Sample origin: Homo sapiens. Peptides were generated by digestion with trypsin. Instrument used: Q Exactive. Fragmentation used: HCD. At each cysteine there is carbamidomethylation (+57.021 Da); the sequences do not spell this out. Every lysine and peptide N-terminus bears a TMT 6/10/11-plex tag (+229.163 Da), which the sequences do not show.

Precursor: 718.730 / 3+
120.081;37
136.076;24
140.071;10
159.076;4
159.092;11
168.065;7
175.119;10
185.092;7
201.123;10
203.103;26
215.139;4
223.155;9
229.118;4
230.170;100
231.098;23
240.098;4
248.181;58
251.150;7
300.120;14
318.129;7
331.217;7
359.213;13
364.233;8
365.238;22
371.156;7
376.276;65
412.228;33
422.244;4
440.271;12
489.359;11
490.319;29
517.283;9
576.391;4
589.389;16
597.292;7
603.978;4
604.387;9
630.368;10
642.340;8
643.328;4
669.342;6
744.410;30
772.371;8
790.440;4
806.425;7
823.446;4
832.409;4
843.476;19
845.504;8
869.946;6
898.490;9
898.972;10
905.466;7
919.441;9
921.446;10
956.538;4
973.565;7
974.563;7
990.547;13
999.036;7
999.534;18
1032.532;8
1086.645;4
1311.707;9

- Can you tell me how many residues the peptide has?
  Length: 14 residues.

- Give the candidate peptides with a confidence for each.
  ETGLNVFLLDMCRK
Probability correct: 0.99
Could also be: nothing close

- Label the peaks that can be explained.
  cleaved tag 230.170
y1 376.276
immonium F 120.081
y4(2+) 412.228
b5 744.410
b6 843.476
b1 359.213
b7 990.547
y5-NH3 921.446
b4 630.368
b3 517.283
y13(2+) 898.490
y8 1311.707
y4-NH3 806.425
a1 331.217
y4 823.446

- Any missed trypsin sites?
  The enzyme failed to cut after R13, giving a count of 1.

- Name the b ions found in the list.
  b1, b3, b4, b5, b6 and b7.